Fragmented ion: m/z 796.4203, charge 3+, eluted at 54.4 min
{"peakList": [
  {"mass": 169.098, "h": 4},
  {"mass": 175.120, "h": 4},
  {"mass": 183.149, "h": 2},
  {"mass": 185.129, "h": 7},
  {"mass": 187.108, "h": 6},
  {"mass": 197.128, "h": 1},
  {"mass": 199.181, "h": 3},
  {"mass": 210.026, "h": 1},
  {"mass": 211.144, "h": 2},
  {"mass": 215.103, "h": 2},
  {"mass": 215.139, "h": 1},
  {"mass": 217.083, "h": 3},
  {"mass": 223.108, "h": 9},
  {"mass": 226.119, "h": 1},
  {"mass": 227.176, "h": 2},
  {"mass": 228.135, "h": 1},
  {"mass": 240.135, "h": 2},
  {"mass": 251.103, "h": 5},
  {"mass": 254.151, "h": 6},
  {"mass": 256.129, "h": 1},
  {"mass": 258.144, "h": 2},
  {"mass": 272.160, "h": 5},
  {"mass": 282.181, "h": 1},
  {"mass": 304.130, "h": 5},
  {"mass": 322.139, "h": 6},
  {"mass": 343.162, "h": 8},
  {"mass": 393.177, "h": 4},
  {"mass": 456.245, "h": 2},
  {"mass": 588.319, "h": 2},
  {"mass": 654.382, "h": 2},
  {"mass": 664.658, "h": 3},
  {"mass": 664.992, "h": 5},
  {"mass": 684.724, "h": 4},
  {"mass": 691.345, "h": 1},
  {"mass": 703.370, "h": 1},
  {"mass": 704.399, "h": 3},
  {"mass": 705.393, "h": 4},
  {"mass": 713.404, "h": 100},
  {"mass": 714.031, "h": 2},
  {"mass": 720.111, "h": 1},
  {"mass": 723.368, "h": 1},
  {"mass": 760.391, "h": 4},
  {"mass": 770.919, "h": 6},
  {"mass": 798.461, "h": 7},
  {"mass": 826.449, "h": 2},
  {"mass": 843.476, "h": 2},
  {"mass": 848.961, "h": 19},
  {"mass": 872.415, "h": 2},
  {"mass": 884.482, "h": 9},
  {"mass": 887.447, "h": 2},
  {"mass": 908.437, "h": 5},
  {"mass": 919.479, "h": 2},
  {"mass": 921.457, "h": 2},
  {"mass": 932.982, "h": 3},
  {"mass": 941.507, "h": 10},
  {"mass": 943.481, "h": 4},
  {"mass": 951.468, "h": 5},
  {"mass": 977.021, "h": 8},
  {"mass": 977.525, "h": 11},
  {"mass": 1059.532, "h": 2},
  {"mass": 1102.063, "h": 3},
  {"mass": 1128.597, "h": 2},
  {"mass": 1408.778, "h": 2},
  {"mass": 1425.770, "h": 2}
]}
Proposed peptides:
* IASYANAGVDPAIMGIGPVSATRR - 90%
Modifications: none
Calculated mass: 2386.2427 Da
Precursor mass error: -1.5 ppm
Intensity explained: 76%
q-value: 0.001
Residues whose order the peaks leave open: I1-A2, G8-V9, P11-I16, G17-R23
Peak identities:
* 169.10 = int. PA
* 175.12 = y1
* 185.13 = b2
* 187.11 = int. VS
* 197.13 = int. PV
* 215.10 = int. VD
* 223.11 = int. SY-28
* 228.14 = int. AGV
* 240.14 = int. VSA-18
* 251.10 = int. SY
* 254.15 = b3-18
* 258.14 = int. VSA
* 272.16 = b3
* 282.18 = int. PAI
* 304.13 = int. ASY-18
* 322.14 = int. ASY
* 343.16 = int. AGVD
* 393.18 = int. ASYA
* 456.25 = int. PVSAT
* 691.35 = b7
* 704.40 = y14-18^2
* 713.40 = y14^2
* 770.92 = y15^2
* 826.45 = y8-17
* 843.48 = y8
* 848.96 = y17^2
* 884.48 = y18^2
* 932.98 = y19-17^2
* 941.51 = y19^2
* 977.02 = y20^2
* 977.53 = y20^2+i
* 1102.06 = y22^2
* 1408.78 = y14-17

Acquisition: Digestion was done with trypsin. How were the spectra acquired? On Q Exactive HF, using HCD.